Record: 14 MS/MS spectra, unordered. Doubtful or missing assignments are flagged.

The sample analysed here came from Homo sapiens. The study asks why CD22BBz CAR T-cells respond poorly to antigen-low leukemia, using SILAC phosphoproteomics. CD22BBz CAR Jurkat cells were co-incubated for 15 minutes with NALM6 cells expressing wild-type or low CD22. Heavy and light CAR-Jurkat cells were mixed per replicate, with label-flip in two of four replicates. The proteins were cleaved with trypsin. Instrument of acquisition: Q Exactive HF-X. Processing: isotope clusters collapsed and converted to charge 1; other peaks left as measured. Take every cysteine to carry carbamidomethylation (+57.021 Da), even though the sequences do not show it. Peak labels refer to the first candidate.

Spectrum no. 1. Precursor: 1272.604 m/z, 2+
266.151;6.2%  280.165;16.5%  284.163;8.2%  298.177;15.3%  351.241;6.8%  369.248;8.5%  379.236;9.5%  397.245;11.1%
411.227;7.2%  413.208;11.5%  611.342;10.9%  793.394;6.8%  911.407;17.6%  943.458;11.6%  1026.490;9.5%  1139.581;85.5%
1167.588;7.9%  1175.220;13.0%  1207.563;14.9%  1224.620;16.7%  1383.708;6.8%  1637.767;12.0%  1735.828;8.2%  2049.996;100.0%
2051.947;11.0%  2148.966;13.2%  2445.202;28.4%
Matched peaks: 280.165 is b3-H2O+; 298.177 is b3+; 369.248 is a4+; 379.236 is b4-H2O+; 397.245 is b4+; 411.227 is y3+; 611.342 is y5+; 943.458 is y8+; 1139.581 is y10+; 1207.563 is y22-NH3++; 1637.767 is y15-H3PO4+; 2049.996 is y19-H3PO4+
Likeliest peptide: LPSVPTVDSVS[+79.9663]QDPVSNMSITER[+6.0201]
Confidence: uncertain, 55%
Close rivals: LPSVPTVDS[+79.9663]VSQDPVSNMSITER[+6.0201] (outside chance, 35%)
Positional isomers that this scan does not fully resolve.
Protein's organism: Homo sapiens

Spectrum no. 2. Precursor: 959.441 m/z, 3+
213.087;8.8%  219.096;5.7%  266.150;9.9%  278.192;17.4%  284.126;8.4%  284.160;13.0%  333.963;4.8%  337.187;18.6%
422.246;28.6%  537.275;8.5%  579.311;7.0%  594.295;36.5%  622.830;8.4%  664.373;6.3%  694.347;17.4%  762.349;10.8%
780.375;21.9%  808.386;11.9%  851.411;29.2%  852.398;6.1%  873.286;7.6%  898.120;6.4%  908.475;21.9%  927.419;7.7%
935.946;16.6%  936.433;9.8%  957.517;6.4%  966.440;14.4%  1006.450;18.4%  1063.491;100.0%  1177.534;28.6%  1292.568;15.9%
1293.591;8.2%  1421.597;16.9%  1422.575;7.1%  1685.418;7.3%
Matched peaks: 213.087 is int(PD); 266.150 is int(PPA); 278.192 is y2+; 284.126 is int(PDA); 284.160 is b3-H2O+; 337.187 is int(PPAA); 422.246 is y4+; 537.275 is y5+; 579.311 is int(PPAALE); 594.295 is y6+; 762.349 is b7-H2O+; 780.375 is y7+; 851.411 is y8+; 908.475 is b9-H3PO4+; 927.419 is y18-NH3++; 935.946 is y18++; 966.440 is y9+; 1006.450 is b9+; 1063.491 is y10+; 1177.534 is y11+; 1292.568 is y12+; 1421.597 is y13+
Likeliest peptide: ITSIS[+79.9663]PTPEPPAALEDNPDAWGDGSPR[+6.0201]
Confidence: uncertain, 45%
Close rivals: ITSISPT[+79.9663]PEPPAALEDNPDAWGDGSPR[+6.0201] (outside chance, 20%); ITS[+79.9663]ISPTPEPPAALEDNPDAWGDGSPR[+6.0201] (outside chance, 15%); IT[+79.9663]SISPTPEPPAALEDNPDAWGDGSPR[+6.0201] (outside chance, 10%)
Positional isomers that this scan does not fully resolve.
Protein's organism: Homo sapiens

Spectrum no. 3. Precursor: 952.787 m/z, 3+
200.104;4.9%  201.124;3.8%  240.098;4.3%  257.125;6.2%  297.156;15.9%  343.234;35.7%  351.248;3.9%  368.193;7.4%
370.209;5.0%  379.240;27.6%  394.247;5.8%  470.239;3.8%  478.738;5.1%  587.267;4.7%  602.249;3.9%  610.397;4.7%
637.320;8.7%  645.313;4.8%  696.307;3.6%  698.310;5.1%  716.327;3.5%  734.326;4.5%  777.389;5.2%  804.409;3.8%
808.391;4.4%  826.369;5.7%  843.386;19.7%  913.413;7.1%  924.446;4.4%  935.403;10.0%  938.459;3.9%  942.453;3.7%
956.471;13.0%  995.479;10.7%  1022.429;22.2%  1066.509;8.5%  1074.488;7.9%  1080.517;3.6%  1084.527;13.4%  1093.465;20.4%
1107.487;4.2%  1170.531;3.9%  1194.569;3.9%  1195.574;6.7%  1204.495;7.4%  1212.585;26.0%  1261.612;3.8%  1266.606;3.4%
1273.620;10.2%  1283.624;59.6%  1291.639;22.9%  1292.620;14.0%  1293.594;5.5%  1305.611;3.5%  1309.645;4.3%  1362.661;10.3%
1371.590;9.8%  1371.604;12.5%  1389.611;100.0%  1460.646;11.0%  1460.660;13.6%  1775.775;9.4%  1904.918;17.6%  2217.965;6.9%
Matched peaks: 200.104 is int(QA); 201.124 is b2+; 257.125 is int(QQ); 297.156 is int(PAQ); 368.193 is int(APAQ); 370.209 is int(QQL); 379.240 is y3+; 587.267 is b5+; 734.326 is y6+; 843.386 is b7+; 924.446 is y9-H3PO4+; 935.403 is y8+; 938.459 is b8-H2O+; 956.471 is b8+; 995.479 is y10-H3PO4+; 1022.429 is y9+; 1066.509 is b9-H2O+; 1084.527 is b9+; 1093.465 is y10+; 1194.569 is b10-H2O+; 1204.495 is y11-NH3+; 1212.585 is b10+; 1266.606 is b11-NH3+; 1283.624 is b11+; 1291.639 is y13-H3PO4+; 1362.661 is y14-H3PO4+; 1371.604 is y13-H2O+; 1389.611 is y13+; 1460.646 is y14+; 1904.918 is b18-NH3+
Likeliest peptide: ISEEQQQLQQALAPAQASSNSST[+79.9663]PTR[+6.0201]
Confidence: favoured, 65%
Close rivals: ISEEQQQLQQALAPAQASSNSS[+79.9663]TPTR[+6.0201] (outside chance, 20%); ISEEQQQLQQALAPAQASSNS[+79.9663]STPTR[+6.0201] (outside chance, 15%)
Positional isomers that this scan does not fully resolve.
Protein's organism: Homo sapiens

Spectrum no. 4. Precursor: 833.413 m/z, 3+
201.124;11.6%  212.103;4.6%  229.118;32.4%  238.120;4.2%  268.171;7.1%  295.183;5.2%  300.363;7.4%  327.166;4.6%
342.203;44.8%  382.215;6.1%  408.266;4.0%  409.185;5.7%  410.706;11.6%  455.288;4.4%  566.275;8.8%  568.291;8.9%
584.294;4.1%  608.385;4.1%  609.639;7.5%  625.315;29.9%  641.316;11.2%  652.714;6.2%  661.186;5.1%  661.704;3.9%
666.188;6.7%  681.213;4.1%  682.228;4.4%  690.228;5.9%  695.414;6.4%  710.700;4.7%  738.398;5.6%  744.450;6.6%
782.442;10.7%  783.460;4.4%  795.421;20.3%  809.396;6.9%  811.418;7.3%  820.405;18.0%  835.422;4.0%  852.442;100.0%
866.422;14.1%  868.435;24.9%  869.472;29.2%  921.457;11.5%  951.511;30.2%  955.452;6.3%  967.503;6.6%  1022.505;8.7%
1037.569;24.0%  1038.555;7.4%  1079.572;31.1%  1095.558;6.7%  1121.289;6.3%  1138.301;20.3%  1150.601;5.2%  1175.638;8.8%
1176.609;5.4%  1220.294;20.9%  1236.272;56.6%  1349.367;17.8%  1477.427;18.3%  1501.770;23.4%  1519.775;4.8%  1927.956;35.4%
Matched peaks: 201.124 is a2+; 229.118 is b2+; 295.183 is y2+; 327.166 is int(GTPA); 342.203 is b3+; 408.266 is y3+; 455.288 is b4+; 608.385 is y5+; 695.414 is y6+; 782.442 is y7+; 869.472 is y8+; 1037.569 is y10+; 1519.775 is y16-H3PO4+
Likeliest peptide: DLILPNGGTPAGTSS[+79.9663]PASSSSLLNR[+6.0201]
Confidence: uncertain, 60%
Close rivals: DLILPNGGTPAGTS[+79.9663]SPASSSSLLNR[+6.0201] (outside chance, 15%); DLILPNGGTPAGT[+79.9663]SSPASSSSLLNR[+6.0201] (outside chance, 5%)
Positional isomers that this scan does not fully resolve.
Protein's organism: Homo sapiens

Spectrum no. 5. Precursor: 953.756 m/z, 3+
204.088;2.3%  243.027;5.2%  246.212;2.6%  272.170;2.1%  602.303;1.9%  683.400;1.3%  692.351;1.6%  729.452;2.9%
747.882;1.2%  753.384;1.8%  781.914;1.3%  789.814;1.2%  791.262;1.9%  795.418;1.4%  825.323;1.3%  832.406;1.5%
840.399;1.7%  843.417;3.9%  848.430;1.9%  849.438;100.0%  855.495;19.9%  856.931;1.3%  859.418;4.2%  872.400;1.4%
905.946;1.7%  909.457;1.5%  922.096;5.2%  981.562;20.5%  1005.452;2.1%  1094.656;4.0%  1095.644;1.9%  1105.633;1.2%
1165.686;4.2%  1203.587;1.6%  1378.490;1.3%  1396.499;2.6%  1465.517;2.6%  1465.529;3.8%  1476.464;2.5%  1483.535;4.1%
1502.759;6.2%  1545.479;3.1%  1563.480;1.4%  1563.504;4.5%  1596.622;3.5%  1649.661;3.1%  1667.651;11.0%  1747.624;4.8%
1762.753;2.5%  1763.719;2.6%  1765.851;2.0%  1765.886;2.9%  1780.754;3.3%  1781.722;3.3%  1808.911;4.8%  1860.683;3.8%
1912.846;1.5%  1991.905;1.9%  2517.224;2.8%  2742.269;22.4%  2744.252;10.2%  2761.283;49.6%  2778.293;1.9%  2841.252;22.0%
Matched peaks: 246.212 is int(IK[+4.0251]); 683.400 is y12++; 791.262 is b13++; 832.406 is y7-NH3+; 849.438 is y7+; 872.400 is y22+++; 981.562 is y8+; 1005.452 is b18-H3PO4++; 1094.656 is y9+; 1165.686 is y10+; 1396.499 is b12-H3PO4+; 1476.464 is b12-H2O+; 1483.535 is b13-H3PO4+; 1563.480 is b13-H2O+; 1596.622 is b14-H3PO4+; 1667.651 is b15-H3PO4+; 1747.624 is b15-H2O+; 1780.754 is b16-H3PO4+; 1860.683 is b16-H2O+; 1912.846 is b17-H3PO4+; 2517.224 is y22-H3PO4+
Likeliest peptide: EDS[+79.9663]MEDR[+6.0201]GEEDDSLAIK[+4.0251]PPQQMSR[+6.0201]
Confidence: probable, 90%
Modified residues: phosphorylation on S3, a heavy SILAC label on R7, a SILAC label on K17 and a heavy SILAC label on R24 | Molecular formula: C98[13C]12H176[2H]4N33O49PS2 | Intensity explained: 45%

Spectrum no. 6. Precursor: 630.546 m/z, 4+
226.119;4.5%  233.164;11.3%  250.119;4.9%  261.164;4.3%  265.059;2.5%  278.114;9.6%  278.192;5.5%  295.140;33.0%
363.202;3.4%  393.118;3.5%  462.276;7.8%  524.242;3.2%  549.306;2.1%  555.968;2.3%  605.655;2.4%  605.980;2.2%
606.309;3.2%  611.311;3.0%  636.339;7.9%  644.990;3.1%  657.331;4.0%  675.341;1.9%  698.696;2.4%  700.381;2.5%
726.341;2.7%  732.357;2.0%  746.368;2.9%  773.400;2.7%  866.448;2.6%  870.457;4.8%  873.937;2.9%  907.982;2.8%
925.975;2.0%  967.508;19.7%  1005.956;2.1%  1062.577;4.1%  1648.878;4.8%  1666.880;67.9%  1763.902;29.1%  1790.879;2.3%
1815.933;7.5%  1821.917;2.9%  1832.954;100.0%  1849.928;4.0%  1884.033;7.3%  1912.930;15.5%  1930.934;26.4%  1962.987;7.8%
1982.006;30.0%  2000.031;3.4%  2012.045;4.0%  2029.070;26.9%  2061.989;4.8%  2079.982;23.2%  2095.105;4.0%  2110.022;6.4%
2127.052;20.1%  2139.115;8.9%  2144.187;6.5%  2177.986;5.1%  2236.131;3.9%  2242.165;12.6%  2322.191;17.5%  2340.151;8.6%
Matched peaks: 226.119 is int(PQ); 261.164 is y2-NH3+; 265.059 is b2+; 278.192 is y2+; 295.140 is b3-H3PO4+; 393.118 is b3+; 462.276 is y4+; 549.306 is y5+; 636.339 is y6+; 675.341 is b7-H3PO4+; 773.400 is y7+; 870.457 is y8+; 873.937 is y15++; 967.508 is y9+; 1648.878 is y15-H3PO4+; 1832.954 is y17-H3PO4+; 1912.930 is y17-H2O+; 1930.934 is y17+; 2029.070 is y19-H3PO4+; 2110.022 is y19-NH3+; 2127.052 is y19+
Likeliest peptide: S[+79.9663]PQPVPSPR[+6.0201]PQS[+79.9663]QPPHSSPSPR[+6.0201]
Confidence: favoured, 80%
Close rivals: S[+79.9663]PQPVPS[+79.9663]PR[+6.0201]PQSQPPHSSPSPR[+6.0201] (outside chance, 20%)
Positional isomers that this scan does not fully resolve.
Protein's organism: Homo sapiens

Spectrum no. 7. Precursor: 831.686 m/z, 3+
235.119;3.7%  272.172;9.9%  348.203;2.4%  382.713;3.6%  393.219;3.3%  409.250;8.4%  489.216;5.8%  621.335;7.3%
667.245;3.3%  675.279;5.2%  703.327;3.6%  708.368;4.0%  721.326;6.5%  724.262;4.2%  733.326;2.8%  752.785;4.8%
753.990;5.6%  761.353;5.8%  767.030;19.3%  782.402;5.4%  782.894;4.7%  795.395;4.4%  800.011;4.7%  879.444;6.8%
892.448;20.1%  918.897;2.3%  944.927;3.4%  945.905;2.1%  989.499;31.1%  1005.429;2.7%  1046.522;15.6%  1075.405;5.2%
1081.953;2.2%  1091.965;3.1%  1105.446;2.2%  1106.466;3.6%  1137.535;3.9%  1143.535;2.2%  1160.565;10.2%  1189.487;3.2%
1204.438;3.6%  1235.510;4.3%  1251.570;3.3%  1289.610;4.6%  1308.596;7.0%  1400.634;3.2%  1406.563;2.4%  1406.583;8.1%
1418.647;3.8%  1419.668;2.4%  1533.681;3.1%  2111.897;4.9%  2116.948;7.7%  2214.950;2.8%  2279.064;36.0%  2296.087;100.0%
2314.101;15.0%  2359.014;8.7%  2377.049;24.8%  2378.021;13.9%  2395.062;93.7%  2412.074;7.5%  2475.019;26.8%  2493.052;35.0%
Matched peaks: 348.203 is b6-H3PO4++; 393.219 is b3+; 409.250 is y3+; 489.216 is b8-H3PO4++; 621.335 is y5+; 667.245 is b10++; 675.279 is b11-H3PO4++; 708.368 is y6+; 724.262 is b11++; 752.785 is b12++; 795.395 is y7+; 892.448 is y8+; 989.499 is y9+; 1046.522 is y10+; 1075.405 is b8+; 1106.466 is b9-H3PO4+; 1143.535 is y11-NH3+; 1160.565 is y11+; 1204.438 is b9+; 1235.510 is b10-H3PO4+; 1289.610 is y12+; 1400.634 is y13-H2O+; 1406.583 is b12-H3PO4+; 1418.647 is y13+; 1533.681 is y14+; 2214.950 is b20-H3PO4+; 2493.052 is parent+
Likeliest peptide: R[+6.0201]TEAR[+6.0201]S[+79.9663]S[+79.9663]DEENGPPSSPDLDR[+6.0201]
Confidence: probable, 90%
Close rivals: R[+6.0201]T[+79.9663]EAR[+6.0201]SS[+79.9663]DEENGPPSSPDLDR[+6.0201] (outside chance, 5%)
Positional isomers that this scan does not fully resolve.
Modified residues: a heavy SILAC label on R1, a heavy SILAC label on R5, phosphorylation on S6, phosphorylation on S7 and a heavy SILAC label on R21 | Molecular formula: C73[13C]18H149N31O46P2 | Intensity explained: 31% | Protein's organism: Homo sapiens

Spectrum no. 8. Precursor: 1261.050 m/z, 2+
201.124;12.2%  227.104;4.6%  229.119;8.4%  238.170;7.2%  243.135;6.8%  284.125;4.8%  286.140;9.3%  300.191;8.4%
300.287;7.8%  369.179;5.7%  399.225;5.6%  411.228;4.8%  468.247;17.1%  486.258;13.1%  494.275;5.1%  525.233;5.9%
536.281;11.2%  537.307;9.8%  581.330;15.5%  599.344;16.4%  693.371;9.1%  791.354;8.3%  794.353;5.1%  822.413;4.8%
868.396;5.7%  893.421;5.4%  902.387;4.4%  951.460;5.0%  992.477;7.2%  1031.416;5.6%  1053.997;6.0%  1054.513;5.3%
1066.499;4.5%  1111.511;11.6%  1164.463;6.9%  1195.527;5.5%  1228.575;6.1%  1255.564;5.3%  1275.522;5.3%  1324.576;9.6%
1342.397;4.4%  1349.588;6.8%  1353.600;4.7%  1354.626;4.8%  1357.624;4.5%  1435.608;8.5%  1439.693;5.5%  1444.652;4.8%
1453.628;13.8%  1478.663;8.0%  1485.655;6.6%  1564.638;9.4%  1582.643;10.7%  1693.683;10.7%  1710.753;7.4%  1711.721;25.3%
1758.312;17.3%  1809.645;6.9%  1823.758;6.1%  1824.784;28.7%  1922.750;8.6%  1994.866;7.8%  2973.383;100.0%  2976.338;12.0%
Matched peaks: 201.124 is b2+; 229.119 is int(VE); 238.170 is y2+; 243.135 is int(IE); 286.140 is int(VEG); 300.191 is b3+; 399.225 is int(IVEG); 411.228 is b4-H2O+; 468.247 is b5-H2O+; 486.258 is b5+; 581.330 is b6-H2O+; 599.344 is b6+; 693.371 is y7-H3PO4+; 791.354 is y7+; 822.413 is y8-H3PO4+; 902.387 is y8-H2O+; 951.460 is y9-H3PO4+; 1031.416 is y9-H2O+; 1066.499 is y10-H3PO4+; 1164.463 is y10+; 1195.527 is y11-H3PO4+; 1228.575 is b11+; 1324.576 is y12-H3PO4+; 1357.624 is b12+; 1453.628 is y13-H3PO4+; 1582.643 is y14-H3PO4+; 1711.721 is y15-H3PO4+; 1809.645 is y15+; 1824.784 is y16-H3PO4+; 1922.750 is y16+; 1994.866 is y18-H3PO4+
Likeliest peptide: SIVEGIIEEEEEDEEGSES[+79.9663]ISK[+4.0251]
Confidence: uncertain, 55%
Close rivals: SIVEGIIEEEEEDEEGS[+79.9663]ESISK[+4.0251] (uncertain, 40%)
Positional isomers that this scan does not fully resolve.
Protein's organism: Homo sapiens

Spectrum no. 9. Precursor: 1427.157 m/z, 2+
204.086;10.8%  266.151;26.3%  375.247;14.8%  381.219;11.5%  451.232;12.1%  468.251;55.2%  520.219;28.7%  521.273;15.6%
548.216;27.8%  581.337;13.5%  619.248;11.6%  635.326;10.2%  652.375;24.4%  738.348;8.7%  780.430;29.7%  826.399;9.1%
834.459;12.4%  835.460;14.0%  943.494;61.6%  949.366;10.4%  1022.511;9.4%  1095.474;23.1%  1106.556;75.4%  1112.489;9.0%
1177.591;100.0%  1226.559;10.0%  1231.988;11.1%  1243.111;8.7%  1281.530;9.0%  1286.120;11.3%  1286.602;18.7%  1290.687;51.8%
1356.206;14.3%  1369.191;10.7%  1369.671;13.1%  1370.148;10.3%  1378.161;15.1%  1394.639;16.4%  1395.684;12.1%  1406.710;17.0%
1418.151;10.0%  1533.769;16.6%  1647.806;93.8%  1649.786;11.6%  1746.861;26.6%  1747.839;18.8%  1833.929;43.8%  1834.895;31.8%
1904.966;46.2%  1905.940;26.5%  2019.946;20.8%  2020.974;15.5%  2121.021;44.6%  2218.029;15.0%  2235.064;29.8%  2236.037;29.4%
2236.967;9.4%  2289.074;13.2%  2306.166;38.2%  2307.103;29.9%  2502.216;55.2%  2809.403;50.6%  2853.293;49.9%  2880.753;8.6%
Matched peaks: 381.219 is y3+; 468.251 is y4+; 520.219 is a5+; 521.273 is b6-H3PO4+; 548.216 is b5+; 581.337 is y5+; 619.248 is b6+; 652.375 is y6+; 780.430 is y7+; 943.494 is y8+; 949.366 is b9+; 1106.556 is y9+; 1177.591 is y10+; 1243.111 is y23-NH3++; 1286.120 is y24-H3PO4++; 1290.687 is y11+; 1378.161 is parent-H3PO4++; 1418.151 is parent-H2O++; 1533.769 is y13+; 1647.806 is y14+; 1649.786 is b17-H3PO4+; 1746.861 is y15+; 1833.929 is y16+; 1904.966 is y17+; 2121.021 is y19+; 2218.029 is y20-NH3+; 2235.064 is y20+; 2289.074 is y21-NH3+; 2502.216 is y23+; 2853.293 is parent+
Likeliest peptide: SPS[+79.9663]PVANTDASVNQDIAYYQALSAER[+6.0201]
Confidence: probable, 85%
Close rivals: S[+79.9663]PSPVANTDASVNQDIAYYQALSAER[+6.0201] (outside chance, 10%)
Positional isomers that this scan does not fully resolve.
Modified residues: phosphorylation on S3 and a heavy SILAC label on R26 | Molecular formula: C112[13C]6H184N33O47P | Intensity explained: 63% | Protein's organism: Homo sapiens

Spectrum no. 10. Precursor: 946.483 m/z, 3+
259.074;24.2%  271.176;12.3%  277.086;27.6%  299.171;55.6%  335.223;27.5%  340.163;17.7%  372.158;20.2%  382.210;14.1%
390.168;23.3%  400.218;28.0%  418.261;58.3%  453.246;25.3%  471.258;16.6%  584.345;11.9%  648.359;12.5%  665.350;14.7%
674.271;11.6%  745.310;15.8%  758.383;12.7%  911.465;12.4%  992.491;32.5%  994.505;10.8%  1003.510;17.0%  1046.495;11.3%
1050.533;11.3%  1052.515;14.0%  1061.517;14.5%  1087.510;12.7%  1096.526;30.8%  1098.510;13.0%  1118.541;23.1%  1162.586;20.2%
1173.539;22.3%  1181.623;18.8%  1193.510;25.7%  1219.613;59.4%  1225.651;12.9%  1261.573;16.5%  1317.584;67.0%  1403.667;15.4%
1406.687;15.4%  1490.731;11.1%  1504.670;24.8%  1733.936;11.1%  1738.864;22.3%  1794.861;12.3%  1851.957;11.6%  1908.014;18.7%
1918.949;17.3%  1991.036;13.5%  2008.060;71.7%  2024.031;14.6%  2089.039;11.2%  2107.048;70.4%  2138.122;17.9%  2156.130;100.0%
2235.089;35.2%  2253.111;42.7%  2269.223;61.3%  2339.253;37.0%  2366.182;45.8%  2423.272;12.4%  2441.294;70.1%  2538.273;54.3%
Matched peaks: 271.176 is a3+; 299.171 is b3+; 335.223 is y3+; 340.163 is int(QPN); 382.210 is b4-H2O+; 400.218 is b4+; 418.261 is y4-H3PO4+; 453.246 is b5-H2O+; 471.258 is b5+; 584.345 is b6+; 648.359 is y5+; 758.383 is y13++; 992.491 is y8+; 994.505 is y18-H2O++; 1003.510 is y18++; 1046.495 is b11-NH3+; 1118.541 is y20-H2O++; 1219.613 is y22++; 1225.651 is b12+; 1733.936 is y16-H3PO4+; 1908.014 is y18-H3PO4+; 1918.949 is y17+; 2089.039 is y19-H2O+; 2107.048 is y19+; 2156.130 is y20-H3PO4+; 2269.223 is y21-H3PO4+; 2441.294 is y23-H3PO4+
Likeliest peptide: NALTALFTSSGR[+6.0201]PPSQPNTQDK[+4.0251]T[+79.9663]PSK[+4.0251]
Confidence: probable, 90%
Close rivals: NALTALFTSSGR[+6.0201]PPSQPNTQDK[+4.0251]TPS[+79.9663]K[+4.0251] (outside chance, 10%)
Positional isomers that this scan does not fully resolve.
Modified residues: a heavy SILAC label on R12, a SILAC label on K22, phosphorylation on T23 and a SILAC label on K26 | Molecular formula: C111[13C]6H184[2H]8N35O44P | Intensity explained: 48% | Protein's organism: Homo sapiens

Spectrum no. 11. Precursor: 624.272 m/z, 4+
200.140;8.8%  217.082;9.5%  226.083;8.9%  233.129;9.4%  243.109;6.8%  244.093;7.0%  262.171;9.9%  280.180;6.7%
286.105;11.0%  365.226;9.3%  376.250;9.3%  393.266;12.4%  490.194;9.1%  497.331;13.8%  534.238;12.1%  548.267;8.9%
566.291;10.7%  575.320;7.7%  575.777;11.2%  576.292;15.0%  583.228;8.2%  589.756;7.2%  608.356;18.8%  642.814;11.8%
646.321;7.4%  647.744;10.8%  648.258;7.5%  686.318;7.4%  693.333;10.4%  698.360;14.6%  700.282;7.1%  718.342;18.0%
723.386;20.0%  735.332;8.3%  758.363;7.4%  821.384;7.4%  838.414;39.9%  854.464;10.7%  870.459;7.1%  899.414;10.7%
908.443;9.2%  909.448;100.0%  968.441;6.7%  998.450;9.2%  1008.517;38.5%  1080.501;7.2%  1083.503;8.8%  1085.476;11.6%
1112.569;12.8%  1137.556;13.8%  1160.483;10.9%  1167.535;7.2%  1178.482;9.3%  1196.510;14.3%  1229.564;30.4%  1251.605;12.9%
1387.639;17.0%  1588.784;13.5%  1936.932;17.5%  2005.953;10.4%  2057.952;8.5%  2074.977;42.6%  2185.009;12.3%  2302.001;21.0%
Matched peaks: 217.082 is int(SE); 226.083 is int(NE-H2O); 244.093 is int(NE); 262.171 is y2-H2O+; 280.180 is y2+; 286.105 is b3-H2O+; 393.266 is y3+; 608.356 is y5+; 646.321 is y17+++; 686.318 is y12-NH3++; 723.386 is y6+; 821.384 is y7-NH3+; 838.414 is y7+; 909.448 is y8+; 1008.517 is y9+; 1137.556 is y10+; 1251.605 is y11+; 1588.784 is y14+; 1936.932 is y17+; 2005.953 is y18-H3PO4+; 2302.001 is y20-H2O+
Likeliest peptide: SSESS[+79.9663]PNHSLHNEVADDSQLEK[+4.0251]
Confidence: uncertain, 50%
Close rivals: S[+79.9663]SESSPNHSLHNEVADDSQLEK[+4.0251] (outside chance, 20%); SS[+79.9663]ESSPNHSLHNEVADDSQLEK[+4.0251] (outside chance, 15%); SSES[+79.9663]SPNHSLHNEVADDSQLEK[+4.0251] (outside chance, 10%)
Positional isomers that this scan does not fully resolve.
Protein's organism: Homo sapiens

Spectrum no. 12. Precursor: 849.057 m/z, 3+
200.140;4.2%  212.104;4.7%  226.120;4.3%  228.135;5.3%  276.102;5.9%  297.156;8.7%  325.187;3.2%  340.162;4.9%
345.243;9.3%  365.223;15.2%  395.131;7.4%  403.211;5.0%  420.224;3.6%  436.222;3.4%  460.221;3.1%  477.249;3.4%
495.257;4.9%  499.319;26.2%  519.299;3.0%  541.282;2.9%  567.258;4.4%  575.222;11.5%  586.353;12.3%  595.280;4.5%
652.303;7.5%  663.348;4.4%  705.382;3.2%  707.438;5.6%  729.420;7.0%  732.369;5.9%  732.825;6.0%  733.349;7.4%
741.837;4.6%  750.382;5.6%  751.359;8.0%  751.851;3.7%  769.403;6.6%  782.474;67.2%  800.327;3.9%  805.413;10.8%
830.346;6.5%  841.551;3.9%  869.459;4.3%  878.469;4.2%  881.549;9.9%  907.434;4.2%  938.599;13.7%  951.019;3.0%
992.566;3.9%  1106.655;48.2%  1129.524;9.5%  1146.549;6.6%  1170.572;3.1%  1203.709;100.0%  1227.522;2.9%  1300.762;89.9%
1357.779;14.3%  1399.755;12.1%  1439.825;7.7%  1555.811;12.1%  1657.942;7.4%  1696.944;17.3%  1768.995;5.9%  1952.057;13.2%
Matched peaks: 212.104 is b3-CH4SO+; 276.102 is b3+; 365.223 is y3+; 403.211 is y6++; 707.438 is y6-H3PO4+; 805.413 is y6+; 878.469 is y16-H3PO4++; 992.566 is y9-H3PO4+; 1399.755 is y12+; 1555.811 is y14-H3PO4+
Likeliest peptide: AGM[+15.9949]SSNQSISS[+79.9663]PVLDAVPR[+6.0201]T[+79.9663]PSR[+6.0201]
Confidence: uncertain, 55%
Close rivals: AGM[+15.9949]SSNQSIS[+79.9663]SPVLDAVPR[+6.0201]T[+79.9663]PSR[+6.0201] (outside chance, 10%); AGM[+15.9949]SSNQS[+79.9663]ISSPVLDAVPR[+6.0201]T[+79.9663]PSR[+6.0201] (outside chance, 10%)
Positional isomers that this scan does not fully resolve.

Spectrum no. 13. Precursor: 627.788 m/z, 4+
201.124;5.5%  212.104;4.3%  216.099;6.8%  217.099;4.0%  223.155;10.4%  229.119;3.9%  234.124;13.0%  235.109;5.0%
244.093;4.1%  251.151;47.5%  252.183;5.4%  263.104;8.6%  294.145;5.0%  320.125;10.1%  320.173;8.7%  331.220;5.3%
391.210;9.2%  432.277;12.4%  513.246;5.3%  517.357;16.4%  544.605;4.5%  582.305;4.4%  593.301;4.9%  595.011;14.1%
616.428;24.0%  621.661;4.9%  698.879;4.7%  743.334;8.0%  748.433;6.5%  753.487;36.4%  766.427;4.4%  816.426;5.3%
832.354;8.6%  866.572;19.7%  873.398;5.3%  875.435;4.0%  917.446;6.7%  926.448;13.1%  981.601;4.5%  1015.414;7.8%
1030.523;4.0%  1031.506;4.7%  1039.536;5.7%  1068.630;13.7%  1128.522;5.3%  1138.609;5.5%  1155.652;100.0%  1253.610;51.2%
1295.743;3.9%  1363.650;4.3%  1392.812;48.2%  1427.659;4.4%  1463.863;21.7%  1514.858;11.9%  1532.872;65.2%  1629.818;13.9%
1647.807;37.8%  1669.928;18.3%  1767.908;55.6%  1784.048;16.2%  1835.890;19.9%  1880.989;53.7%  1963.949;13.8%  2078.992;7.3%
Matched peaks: 252.183 is y2+; 743.334 is y7+; 873.398 is y15++; 1647.807 is y15-H3PO4+; 1835.890 is y17-H3PO4+; 1963.949 is y19-H3PO4+; 2078.992 is y20-H3PO4+
Likeliest peptide: AIFDGASTPTHHLS[+79.9663]LHSDDSSTK[+4.0251]
Confidence: outside chance, 25%
Close rivals: AIFDGAST[+79.9663]PTHHLSLHSDDSSTK[+4.0251] (outside chance, 5%)
Positional isomers that this scan does not fully resolve.

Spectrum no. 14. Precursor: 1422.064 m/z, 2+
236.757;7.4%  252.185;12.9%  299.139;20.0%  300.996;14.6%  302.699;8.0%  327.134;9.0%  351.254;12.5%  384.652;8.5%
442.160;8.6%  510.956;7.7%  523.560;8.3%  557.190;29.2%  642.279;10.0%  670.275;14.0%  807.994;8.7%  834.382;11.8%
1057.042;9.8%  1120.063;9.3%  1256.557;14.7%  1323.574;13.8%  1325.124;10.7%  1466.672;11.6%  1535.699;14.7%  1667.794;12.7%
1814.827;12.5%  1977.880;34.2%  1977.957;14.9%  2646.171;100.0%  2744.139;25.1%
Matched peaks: 252.185 is y2+; 299.139 is a2+; 327.134 is b2+; 351.254 is y3+; 442.160 is b3+; 557.190 is b4+; 642.279 is a5+; 670.275 is b5+; 1466.672 is y12+
Likeliest peptide: YYDDIYFDS[+79.9663]DS[+79.9663]EDEDR[+6.0201]AVQVTK[+4.0251]
Confidence: favoured, 70%
Close rivals: YYDDIY[+79.9663]FDSDS[+79.9663]EDEDR[+6.0201]AVQVTK[+4.0251] (outside chance, 15%)
Positional isomers that this scan does not fully resolve.
Protein's organism: Homo sapiens